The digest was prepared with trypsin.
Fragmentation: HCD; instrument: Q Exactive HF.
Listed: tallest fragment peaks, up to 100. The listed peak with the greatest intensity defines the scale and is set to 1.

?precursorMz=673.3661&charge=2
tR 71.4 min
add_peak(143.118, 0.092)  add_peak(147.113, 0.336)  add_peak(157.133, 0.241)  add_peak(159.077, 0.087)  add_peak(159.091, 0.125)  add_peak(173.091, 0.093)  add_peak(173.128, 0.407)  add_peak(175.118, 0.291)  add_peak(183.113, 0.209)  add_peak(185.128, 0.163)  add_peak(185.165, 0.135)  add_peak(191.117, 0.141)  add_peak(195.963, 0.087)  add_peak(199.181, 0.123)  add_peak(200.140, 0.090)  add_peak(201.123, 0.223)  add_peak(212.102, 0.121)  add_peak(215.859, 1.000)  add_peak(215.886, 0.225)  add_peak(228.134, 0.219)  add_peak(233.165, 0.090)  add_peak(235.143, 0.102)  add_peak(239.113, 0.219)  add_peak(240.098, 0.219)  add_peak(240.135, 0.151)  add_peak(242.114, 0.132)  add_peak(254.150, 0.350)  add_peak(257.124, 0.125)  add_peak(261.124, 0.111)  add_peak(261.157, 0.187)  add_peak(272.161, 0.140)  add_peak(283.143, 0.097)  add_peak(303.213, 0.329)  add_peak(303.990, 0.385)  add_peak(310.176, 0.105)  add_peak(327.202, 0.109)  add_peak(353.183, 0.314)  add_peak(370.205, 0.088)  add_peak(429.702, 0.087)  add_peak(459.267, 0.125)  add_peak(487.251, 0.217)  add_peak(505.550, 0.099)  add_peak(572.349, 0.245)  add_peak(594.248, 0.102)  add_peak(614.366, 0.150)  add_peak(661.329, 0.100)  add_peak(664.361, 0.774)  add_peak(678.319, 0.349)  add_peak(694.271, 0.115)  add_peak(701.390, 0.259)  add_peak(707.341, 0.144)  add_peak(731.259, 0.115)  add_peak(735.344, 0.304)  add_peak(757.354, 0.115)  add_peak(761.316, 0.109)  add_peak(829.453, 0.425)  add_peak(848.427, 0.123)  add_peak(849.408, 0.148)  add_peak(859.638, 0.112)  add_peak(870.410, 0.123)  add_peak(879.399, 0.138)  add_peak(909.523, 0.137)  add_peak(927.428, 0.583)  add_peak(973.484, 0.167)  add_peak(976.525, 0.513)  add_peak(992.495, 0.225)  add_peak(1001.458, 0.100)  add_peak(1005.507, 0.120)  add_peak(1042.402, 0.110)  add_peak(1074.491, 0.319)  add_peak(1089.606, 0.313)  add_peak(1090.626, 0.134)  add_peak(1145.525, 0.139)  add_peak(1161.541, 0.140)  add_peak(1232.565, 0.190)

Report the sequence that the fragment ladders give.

The precursor ion (m/z 673.3661, charge 2+) has a neutral mass of 1344.718 Da.

Start at 19.018 (water plus a proton) and follow the y series from the C-terminus:
y1 175.118: +156.100 = R
y? 459.267: +284.149 = tentatively Q + R, order unknown
y? 572.349: +113.082 = L/I
y? 701.390: +129.041 = E
y? 829.453: +128.063 = Q
y? 976.525: +147.072 = F
y? 1089.606: +113.081 = L/I
What remains between the final y ion and the whole peptide (MH+)? 256.12 = maybe Q + Q

In the b series, reading runs from the N-terminus and begins at a proton (1.007):
b2 257.124: +256.117 = maybe Q + Q
b3 370.205: +113.081 = L/I

These singly charged ions give only part of the sequence: {256.117}LFQEL{284.149}R. L stands for leucine or isoleucine, which have the same mass.

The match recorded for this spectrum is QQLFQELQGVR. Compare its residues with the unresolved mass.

QQ accounts for the 256.117 gap (calc. 256.117).
QGV accounts for the 284.149 gap (calc. 284.148).
Whole peptide: calculated 1344.715 Da, measured 1344.718.

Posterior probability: 0.99
Assigned peaks: [(175.118, "y1"), (459.267, "y4"), (572.349, "y5"), (701.390, "y6"), (829.453, "y7"), (976.525, "y8"), (1089.606, "y9"), (257.124, "b2"), (370.205, "b3"), (239.113, "b2-H2O"), (240.098, "b2-NH3"), (353.183, "b3-NH3"), (757.354, "b6-NH3"), (664.361, "prec-H2O^2+")]
Probable co-eluting peptide: ISAFGYLEC[Carbamidomethyl]SAK, 2+, precursor 673.33. Ions: y1 147.113, b2 201.123, b3 272.161, y6 707.341, y8 927.428, y9 1074.491, y10 1145.525, y11 1232.565